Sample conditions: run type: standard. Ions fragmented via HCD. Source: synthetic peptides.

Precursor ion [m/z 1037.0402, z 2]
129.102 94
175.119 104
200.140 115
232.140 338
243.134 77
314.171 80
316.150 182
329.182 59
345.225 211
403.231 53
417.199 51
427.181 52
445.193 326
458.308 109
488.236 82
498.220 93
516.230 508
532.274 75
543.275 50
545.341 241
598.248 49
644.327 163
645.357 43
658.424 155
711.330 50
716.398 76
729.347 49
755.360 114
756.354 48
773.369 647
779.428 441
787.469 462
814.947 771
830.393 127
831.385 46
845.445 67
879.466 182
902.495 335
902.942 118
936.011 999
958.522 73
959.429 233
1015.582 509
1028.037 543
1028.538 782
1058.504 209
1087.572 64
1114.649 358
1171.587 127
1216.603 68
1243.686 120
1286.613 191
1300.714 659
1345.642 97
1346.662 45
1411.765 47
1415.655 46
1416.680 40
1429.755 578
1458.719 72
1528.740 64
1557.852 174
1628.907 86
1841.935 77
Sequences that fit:
  SDLEAKEGEVLDELSLLGR (99%)
Molecular formula: C88H149N23O34
Monoisotopic mass: 2072.0637 Da
Intensity explained: 89%
Precursor neutral mass: 2072.066 Da
Order not shown by the fragments: S1-D2
Marked peaks: 175.119 is y1; 200.140 is int AK; 232.140 is y2; 243.134 is int LE; 314.171 is int LEA; 316.150 is b3; 329.182 is int EAK; 345.225 is y3; 417.199 is a4; 427.181 is b4-H2O; 445.193 is b4; 458.308 is y4; 488.236 is a5; 498.220 is b5-H2O; 516.230 is b5; 545.341 is y5; 644.327 is b6; 658.424 is y6; 755.360 is b7-H2O; 773.369 is b7; 779.428 is y14++; 787.469 is y7; 814.947 is y15++; 830.393 is b8; 879.466 is y16++; 902.495 is y8; 936.011 is y17++; 959.429 is b9; 1015.582 is y9; 1028.037 is precursor-H2O++; 1028.538 is precursor-H2O++ isotope; 1058.504 is b10; 1114.649 is y10; 1171.587 is b11; 1243.686 is y11; 1286.613 is b12; 1300.714 is y12; 1415.655 is b13; 1429.755 is y13; 1528.740 is b14; 1557.852 is y14; 1841.935 is b17